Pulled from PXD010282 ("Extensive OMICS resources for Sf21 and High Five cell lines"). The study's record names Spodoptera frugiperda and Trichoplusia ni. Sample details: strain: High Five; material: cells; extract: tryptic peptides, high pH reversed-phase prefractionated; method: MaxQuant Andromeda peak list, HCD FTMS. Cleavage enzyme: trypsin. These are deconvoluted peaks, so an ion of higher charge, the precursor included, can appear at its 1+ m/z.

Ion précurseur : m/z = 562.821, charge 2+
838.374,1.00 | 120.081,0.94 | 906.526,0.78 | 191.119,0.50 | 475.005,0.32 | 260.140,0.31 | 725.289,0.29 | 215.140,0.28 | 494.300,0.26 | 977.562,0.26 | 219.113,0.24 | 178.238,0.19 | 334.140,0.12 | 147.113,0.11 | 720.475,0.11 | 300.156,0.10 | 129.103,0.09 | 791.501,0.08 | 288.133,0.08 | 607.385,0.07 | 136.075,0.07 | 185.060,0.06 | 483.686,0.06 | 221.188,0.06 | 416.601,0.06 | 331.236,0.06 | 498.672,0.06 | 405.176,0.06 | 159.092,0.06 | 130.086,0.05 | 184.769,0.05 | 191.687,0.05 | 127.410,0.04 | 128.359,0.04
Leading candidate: FADALIYAIK (confident, 99%)
Modified residues: none
Monoisotopic mass: 1123.6277 Da
Share of listed intensity explained: 56%
Cleavages seen: 8 of 9
Precursor neutral mass: 1123.627 Da
Residues whose order the peaks leave open: A8-I9
Explained peaks:
- 120.081: immonium F
- 129.103: y1-H2O
- 130.086: y1-NH3
- 136.075: immonium Y
- 147.113: y1
- 191.119: a2
- 219.113: b2
- 300.156: int(DAL)
- 331.236: y3
- 334.140: b3
- 405.176: b4
- 494.300: y4
- 607.385: y5
- 720.475: y6
- 791.501: y7
- 906.526: y8
- 977.562: y9